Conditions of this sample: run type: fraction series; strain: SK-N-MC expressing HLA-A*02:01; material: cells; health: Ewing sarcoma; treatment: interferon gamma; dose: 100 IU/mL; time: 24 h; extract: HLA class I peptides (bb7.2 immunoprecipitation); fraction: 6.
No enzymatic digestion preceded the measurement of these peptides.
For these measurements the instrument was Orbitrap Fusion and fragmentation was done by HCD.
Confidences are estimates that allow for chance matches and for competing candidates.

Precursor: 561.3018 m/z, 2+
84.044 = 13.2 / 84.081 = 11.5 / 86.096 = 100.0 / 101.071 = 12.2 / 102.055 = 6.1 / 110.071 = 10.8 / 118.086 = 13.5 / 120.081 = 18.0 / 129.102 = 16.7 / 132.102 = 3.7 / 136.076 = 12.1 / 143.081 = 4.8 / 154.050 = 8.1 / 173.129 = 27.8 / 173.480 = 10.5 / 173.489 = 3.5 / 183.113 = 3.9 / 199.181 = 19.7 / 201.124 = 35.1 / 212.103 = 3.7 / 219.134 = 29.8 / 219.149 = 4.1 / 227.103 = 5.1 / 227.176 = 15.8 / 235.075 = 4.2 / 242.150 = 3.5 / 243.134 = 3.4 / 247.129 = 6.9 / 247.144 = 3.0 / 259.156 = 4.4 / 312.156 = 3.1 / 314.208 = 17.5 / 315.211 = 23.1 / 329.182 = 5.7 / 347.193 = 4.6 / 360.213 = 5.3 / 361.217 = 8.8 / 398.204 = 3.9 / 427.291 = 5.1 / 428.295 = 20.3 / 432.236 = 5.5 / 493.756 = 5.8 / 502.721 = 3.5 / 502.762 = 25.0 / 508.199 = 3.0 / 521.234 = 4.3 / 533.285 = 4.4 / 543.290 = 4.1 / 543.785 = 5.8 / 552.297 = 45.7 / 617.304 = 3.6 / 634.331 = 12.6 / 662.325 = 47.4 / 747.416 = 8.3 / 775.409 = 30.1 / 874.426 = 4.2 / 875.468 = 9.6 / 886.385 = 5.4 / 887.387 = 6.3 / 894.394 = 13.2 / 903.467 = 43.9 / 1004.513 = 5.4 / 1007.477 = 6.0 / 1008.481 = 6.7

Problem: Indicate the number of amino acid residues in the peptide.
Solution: 9 residues in total.

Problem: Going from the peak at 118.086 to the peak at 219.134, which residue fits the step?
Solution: Observed 101.048, residue mass 101.048, matched to threonine (T).

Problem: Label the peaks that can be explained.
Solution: y1 +V at 118.086, y2 +T at 219.134, y3 +Q at 347.193, b3 +RFQ at 432.236, b4 +T at 533.285, b5 +E at 662.325, b6 +I at 775.409, b7 +Q at 903.467, b8 +T at 1004.513, b8^2 at 502.762, y2-H2O at 201.124, y3-H2O at 329.182, b8-H2O^2 at 493.756, a5 at 634.331, a6 at 747.416, a7 at 875.468, parent-H2O^2 at 552.297, IQ internal at 242.150, EI internal at 243.134, immonium E-H2O at 84.044, immonium L/I at 86.096, immonium Q at 101.071, immonium E at 102.055, immonium F at 120.081

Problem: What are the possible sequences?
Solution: RFQTEIQTV
How sure: high, 99%

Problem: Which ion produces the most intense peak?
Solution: m/z 86.096 corresponds to immonium L/I, i.e. the immonium ion of leucine or isoleucine.

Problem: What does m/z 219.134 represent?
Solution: Peak at m/z 219.134, assigned y2: the last 2 residues (TV), charge 1+.